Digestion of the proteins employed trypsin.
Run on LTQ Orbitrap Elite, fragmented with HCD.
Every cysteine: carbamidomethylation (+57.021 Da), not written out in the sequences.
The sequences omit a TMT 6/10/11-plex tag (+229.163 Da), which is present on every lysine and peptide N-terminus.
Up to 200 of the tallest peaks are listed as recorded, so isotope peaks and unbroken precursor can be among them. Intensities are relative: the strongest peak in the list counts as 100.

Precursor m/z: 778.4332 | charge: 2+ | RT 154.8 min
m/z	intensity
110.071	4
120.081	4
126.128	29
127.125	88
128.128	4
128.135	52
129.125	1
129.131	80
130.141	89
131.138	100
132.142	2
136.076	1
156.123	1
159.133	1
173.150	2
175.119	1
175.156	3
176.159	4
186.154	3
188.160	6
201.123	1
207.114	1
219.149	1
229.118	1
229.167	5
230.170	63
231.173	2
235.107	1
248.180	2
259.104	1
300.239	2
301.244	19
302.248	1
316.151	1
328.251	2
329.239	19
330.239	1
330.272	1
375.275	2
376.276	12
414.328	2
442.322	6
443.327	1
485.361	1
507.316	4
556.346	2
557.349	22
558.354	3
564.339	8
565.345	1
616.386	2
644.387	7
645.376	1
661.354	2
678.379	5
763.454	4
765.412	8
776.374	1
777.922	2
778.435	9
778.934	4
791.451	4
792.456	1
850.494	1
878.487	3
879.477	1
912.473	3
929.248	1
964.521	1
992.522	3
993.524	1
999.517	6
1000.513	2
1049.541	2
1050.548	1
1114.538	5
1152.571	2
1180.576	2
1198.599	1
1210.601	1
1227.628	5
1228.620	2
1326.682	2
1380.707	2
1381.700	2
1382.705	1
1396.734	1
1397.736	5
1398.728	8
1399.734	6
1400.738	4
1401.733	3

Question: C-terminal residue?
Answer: It is lysine (K).

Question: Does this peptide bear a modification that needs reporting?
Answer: Nope.

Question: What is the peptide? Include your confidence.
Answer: VLDSFSNGMK
Probability correct: 99%

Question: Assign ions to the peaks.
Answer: y1 at 376.28, y2 at 507.32, y3 at 564.34, y4 at 678.38, y5 at 765.41, y6 at 912.47, y7 at 999.52, y8 at 1114.54, y9 at 1227.63, b1 at 329.24, b2 at 442.32, b3 at 557.35, b4 at 644.39, b5 at 791.45, b6 at 878.49, b7 at 992.52, b8 at 1049.54, b9 at 1180.58, y4-NH3 at 661.35, y9-NH3 at 1210.60, a1 at 301.24, a2 at 414.33, a4 at 616.39, a5 at 763.45, precursor^2 at 778.44, int LD-CO at 201.12, int SF-CO at 207.11, int LD at 229.12, int SF at 235.11, int SNG at 259.10, int LDS at 316.15, imm. F at 120.08, cleaved tag at 230.17, tag reporter at 126.13, tag reporter at 127.13, tag reporter at 128.13, tag reporter at 128.14, tag reporter at 129.13, tag reporter at 129.13, tag reporter at 130.14, tag reporter at 131.14, tag reporter 13C at 132.14, cleaved tag 13C at 231.17, a1 13C at 302.25, b1 13C at 330.24, b2 13C at 443.33, b3 13C at 558.35, y3 13C at 565.35, precursor^2 13C at 778.93, b5 13C at 792.46, b7 13C at 993.52, y7 13C at 1000.51, b8 13C at 1050.55